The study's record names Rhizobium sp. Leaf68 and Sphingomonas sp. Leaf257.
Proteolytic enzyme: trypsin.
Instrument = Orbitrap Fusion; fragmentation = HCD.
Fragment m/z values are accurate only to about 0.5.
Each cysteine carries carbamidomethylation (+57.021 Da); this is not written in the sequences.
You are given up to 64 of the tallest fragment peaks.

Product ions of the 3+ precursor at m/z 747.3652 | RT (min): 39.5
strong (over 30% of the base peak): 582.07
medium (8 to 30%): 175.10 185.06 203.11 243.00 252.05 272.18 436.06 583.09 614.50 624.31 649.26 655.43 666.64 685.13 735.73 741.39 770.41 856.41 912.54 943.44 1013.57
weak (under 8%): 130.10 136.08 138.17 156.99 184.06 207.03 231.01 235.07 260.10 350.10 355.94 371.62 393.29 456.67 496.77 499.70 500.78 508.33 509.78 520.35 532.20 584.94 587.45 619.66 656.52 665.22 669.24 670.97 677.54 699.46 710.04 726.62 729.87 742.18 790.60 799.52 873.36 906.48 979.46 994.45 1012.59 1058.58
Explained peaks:
m/z 912.54: y7
m/z 1013.57: y8 +T
m/z 735.73: y12++
m/z 770.41: b7
m/z 1012.59: b9 +IE
m/z 624.31: b6-H2O
m/z 203.11: a2
m/z 614.50: b11++ or a6
m/z 136.08: imm. Y
Interpretation: TEAIRAQIENTTSDYDREK (90%)
Formula: C92H150N28O37
Error: +0.9 ppm
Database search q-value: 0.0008